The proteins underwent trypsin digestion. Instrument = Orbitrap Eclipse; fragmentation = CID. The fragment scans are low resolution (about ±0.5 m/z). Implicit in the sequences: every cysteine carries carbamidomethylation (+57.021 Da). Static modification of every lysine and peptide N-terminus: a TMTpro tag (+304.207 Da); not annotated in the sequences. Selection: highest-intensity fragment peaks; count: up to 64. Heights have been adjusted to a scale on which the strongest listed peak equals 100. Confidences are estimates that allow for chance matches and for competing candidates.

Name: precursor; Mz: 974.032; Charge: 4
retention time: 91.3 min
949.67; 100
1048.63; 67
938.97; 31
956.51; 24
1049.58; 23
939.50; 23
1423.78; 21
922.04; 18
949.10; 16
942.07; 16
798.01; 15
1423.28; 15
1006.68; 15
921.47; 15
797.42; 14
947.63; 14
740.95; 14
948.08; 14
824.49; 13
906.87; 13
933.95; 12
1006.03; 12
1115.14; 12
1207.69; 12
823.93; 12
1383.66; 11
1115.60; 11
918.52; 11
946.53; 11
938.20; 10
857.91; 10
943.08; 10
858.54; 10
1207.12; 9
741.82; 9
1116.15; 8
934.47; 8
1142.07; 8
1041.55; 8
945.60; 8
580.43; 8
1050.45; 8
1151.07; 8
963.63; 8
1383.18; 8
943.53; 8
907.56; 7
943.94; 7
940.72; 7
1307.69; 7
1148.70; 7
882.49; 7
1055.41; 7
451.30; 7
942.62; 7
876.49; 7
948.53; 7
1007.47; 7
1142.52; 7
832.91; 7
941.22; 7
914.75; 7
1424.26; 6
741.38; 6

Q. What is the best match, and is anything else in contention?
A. GSGAGITAFLQGQTAFAGSDSALKPEEIEK
Match confidence: 99%

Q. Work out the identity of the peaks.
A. [(1048.63, "y6"), (1049.58, "y6 13C"), (942.07, "b17++"), (1423.28, "b24++"), (797.42, "y8++ or b14++"), (740.95, "y7++"), (906.87, "b16++"), (1115.14, "y15++ or b21++"), (1207.12, "b23++"), (934.47, "y5-NH3 or y11++"), (1041.55, "y14++"), (580.43, "y2"), (943.53, "y21+++"), (1307.69, "b11"), (451.30, "y1"), (876.49, "y10++")]

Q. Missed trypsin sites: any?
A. None present.

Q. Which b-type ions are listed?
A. b11, b16, b17, b23 and b24.

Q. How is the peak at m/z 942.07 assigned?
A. The annotation at m/z 942.07 is b17++, which stands for the first 17 residues (GSGAGITAFLQGQTAFA), charge 2+.